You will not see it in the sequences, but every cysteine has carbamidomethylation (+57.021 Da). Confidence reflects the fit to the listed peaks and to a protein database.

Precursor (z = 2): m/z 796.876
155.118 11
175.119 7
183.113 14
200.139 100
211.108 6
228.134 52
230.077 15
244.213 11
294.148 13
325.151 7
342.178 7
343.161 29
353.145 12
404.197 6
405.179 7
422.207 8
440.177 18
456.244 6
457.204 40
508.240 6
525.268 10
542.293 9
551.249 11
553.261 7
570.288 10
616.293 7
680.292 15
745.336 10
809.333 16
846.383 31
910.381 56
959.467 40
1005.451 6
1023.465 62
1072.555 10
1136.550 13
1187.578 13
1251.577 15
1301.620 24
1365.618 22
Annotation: {"294.15": "y2+", "422.21": "y3+", "551.25": "y4+", "680.29": "y5+", "809.33": "y6+", "910.38": "y7+", "1023.47": "y8+", "1136.55": "y9+", "1251.58": "y10+", "1365.62": "y11+", "228.13": "b2+", "342.18": "b3+", "457.20": "b4+", "570.29": "b5+", "404.20": "y3-H2O+", "405.18": "y3-NH3+", "616.29": "y5-CH4SO+", "745.34": "y6-CH4SO+", "846.38": "y7-CH4SO+", "959.47": "y8-CH4SO+", "1005.45": "y8-H2O+", "1072.56": "y9-CH4SO+", "1187.58": "y10-CH4SO+", "1301.62": "y11-CH4SO+", "211.11": "b2-NH3+", "325.15": "b3-NH3+", "440.18": "b4-NH3+", "553.26": "b5-NH3+", "200.14": "a2+", "542.29": "a5+", "230.08": "ND internal", "343.16": "LND internal", "456.24": "LNDI internal"}
Ranked matches: {"NLNDILTEEEQM(ox)K": "99%"}
Theoretical neutral mass: 1591.7400 Da
Cleavages seen: 10 of 12
Source protein: Vacular protein sorting 33A, putative (EHI_135210, C4M107)
Location: 911-923
Measured neutral mass: 1591.737 Da

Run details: The sample material stems from Entamoeba histolytica HM-1:IMSS. Experimental condition: strain: HM-1:IMSS; material: trophozoites; genotype: HA-EhRacM overexpression; treatment: DSP crosslinking; medium: BIS medium; extract: anti-HA co-immunoprecipitation eluate. Proteins were subjected to digestion with trypsin. Acquired on Orbitrap Fusion Lumos.